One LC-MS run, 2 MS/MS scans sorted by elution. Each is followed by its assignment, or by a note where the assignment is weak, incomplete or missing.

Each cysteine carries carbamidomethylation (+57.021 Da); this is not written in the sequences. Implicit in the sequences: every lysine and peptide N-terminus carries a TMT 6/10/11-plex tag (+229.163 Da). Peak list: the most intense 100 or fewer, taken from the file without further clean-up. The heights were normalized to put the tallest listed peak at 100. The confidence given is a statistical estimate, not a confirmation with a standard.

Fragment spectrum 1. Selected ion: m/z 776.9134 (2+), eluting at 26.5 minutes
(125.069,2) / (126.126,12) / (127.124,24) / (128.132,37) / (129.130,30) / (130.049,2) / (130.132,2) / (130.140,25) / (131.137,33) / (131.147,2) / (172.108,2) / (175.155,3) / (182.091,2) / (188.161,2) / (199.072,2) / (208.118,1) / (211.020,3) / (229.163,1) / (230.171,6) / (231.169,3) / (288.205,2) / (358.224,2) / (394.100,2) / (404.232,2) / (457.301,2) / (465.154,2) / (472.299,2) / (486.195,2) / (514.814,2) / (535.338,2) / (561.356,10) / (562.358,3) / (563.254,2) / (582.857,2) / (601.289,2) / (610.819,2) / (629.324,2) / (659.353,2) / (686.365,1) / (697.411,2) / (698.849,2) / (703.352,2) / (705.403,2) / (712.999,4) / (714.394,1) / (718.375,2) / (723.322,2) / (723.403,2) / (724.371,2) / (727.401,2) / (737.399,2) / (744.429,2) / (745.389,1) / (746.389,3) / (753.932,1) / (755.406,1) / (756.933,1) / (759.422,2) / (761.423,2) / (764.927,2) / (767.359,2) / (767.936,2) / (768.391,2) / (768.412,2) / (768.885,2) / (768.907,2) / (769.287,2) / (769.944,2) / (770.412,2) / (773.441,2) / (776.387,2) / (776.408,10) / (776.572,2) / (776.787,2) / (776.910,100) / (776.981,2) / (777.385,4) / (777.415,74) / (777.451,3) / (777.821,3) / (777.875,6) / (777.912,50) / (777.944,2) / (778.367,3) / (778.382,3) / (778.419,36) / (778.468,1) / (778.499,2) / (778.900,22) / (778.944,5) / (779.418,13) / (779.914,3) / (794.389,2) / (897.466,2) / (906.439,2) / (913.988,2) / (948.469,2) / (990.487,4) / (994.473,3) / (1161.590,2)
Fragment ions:
126.13,reporter
127.12,reporter
128.13,reporter
129.13,reporter
130.13,reporter
130.14,reporter
131.14,reporter
131.15,reporter
230.17,intact tag
535.34,a3
561.36,y4
562.36,y4 isotope
659.35,y5-17
768.39,precursor-17(2+)
773.44,y6
776.91,precursor(2+)
777.42,precursor(2+) isotope
990.49,y8
Suggested sequence: YGLCGPN(deam)GAGK [40%]

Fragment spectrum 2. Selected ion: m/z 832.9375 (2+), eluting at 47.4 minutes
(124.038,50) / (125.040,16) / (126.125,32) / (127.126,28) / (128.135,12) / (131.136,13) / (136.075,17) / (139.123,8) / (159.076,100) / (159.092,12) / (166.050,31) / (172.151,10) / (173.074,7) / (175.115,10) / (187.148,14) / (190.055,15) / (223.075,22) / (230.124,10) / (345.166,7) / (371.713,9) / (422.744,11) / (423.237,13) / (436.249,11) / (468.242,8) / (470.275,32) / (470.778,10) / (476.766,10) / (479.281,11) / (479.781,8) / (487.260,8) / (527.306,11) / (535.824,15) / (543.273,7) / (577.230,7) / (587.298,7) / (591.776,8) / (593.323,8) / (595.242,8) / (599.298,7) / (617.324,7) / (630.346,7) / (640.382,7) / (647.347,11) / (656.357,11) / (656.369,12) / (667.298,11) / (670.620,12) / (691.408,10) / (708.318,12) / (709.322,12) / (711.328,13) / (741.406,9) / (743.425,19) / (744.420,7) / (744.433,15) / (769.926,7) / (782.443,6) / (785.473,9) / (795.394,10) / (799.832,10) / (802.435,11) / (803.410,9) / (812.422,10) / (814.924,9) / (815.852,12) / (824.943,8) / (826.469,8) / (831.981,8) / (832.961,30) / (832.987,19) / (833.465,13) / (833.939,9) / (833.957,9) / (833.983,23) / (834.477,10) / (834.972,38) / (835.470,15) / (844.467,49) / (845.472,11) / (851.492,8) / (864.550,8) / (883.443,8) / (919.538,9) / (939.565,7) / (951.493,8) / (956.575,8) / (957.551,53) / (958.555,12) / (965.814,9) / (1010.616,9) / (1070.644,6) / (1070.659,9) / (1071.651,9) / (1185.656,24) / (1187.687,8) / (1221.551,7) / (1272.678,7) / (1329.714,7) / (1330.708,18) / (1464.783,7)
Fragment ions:
126.13,reporter
127.13,reporter
128.14,reporter
131.14,reporter
159.08,y2-64
166.05,y1
223.08,y2
577.23,y6-18
595.24,y6
630.35,b4
708.32,y7
743.43,b5
744.43,b5 isotope
803.41,y8-18
826.47,b6-18
844.47,b6
845.47,b6 isotope
957.55,b7
958.56,b7 isotope
1070.64,b8
1185.66,b9
1272.68,b10
1329.71,b11
Suggested sequence: ANNTLTILDSGIGM(ox) [99%]
Chemical formula: C67[13C]4H122N17[15N]O25S | Theoretical neutral mass: 1663.8654 Da | Error: -3.0 ppm

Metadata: The study profiles the proteins of extracellular vesicles isolated from the culture medium of the microalga Haematococcus pluvialis at three growth stages (green vegetative motile, green nonmotile, red nonmotile cyst), grown under high light and sodium acetate stress. Two biological replicates per stage were TMT-labelled, pooled, and fractionated by HPLC before LC-MS/MS. Experimental condition: organism: Haematococcus pluvialis; material: extracellular vesicles from culture medium; treatment: high light (350 µmol/m2/s) and sodium acetate (45 mM) stress; extract: exosome protein extraction kit, tryptic peptides; method: TMT labelling, HPLC fractionation, LC-MS/MS. The proteins underwent trypsin digestion.